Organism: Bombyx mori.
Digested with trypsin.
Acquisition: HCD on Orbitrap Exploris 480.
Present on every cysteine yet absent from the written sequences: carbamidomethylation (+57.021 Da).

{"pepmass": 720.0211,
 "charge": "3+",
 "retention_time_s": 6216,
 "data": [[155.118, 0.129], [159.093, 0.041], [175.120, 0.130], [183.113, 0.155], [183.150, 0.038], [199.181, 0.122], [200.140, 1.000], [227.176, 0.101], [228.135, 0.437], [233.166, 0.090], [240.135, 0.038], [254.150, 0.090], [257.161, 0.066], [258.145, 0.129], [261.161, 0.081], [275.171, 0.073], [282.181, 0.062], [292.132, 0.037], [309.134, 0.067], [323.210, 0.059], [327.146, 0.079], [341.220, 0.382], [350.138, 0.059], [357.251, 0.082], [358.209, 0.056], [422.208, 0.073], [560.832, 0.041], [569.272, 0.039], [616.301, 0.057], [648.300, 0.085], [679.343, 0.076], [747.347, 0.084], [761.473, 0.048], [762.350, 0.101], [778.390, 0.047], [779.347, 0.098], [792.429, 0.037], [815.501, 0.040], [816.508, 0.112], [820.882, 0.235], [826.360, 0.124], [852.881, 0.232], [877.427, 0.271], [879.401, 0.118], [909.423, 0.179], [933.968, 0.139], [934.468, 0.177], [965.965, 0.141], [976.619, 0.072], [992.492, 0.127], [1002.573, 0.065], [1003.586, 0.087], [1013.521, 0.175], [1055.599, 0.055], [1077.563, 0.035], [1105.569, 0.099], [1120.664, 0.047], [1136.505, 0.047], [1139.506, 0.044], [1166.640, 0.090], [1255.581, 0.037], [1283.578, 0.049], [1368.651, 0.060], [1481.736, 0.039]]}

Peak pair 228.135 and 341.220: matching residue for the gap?
The separation is 113.085, consistent with leucine or isoleucine (L/I) at residue mass 113.084.

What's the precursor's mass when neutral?
Taking the proton mass 1.00728 off the m/z and then multiplying by 3 gives 2157.041 Da.

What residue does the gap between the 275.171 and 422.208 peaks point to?
A gap of 147.037 fits methionine (M) with oxidation, residue mass 147.035.

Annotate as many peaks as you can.
y2 at 275.171 | y3 at 422.208 | y4 at 569.272 | y6 at 826.360 | y10++ at 648.300 | y12++ at 779.347 | y13++ at 852.881 | y14++ at 909.423 | y15++ at 965.965 | b2 at 228.135 | b3 at 341.220 | y2-H2O at 257.161 | y2-NH3 at 258.145 | y3-CH4SO at 358.209 | y10-CH4SO++ at 616.301 | y12-CH4SO++ at 747.347 | y13-CH4SO++ at 820.882 | y14-CH4SO++ at 877.427 | y15-CH4SO++ at 933.968 | b3-H2O at 323.210 | a2 at 200.140 | internal-LL-CO at 199.181 | internal-LL at 227.176 | internal-LF-CO at 233.166 | internal-LF at 261.161 | y15-CH4SO++ M+1 at 934.468

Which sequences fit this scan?
NLLLFFDRPSEPCFM(ox)QK
ID confidence: near certain, 99%
Alternatives: none close

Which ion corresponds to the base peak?
Ion: a2. m/z: 200.140. Corresponds to the first 2 residues (NL), charge 1+, minus CO.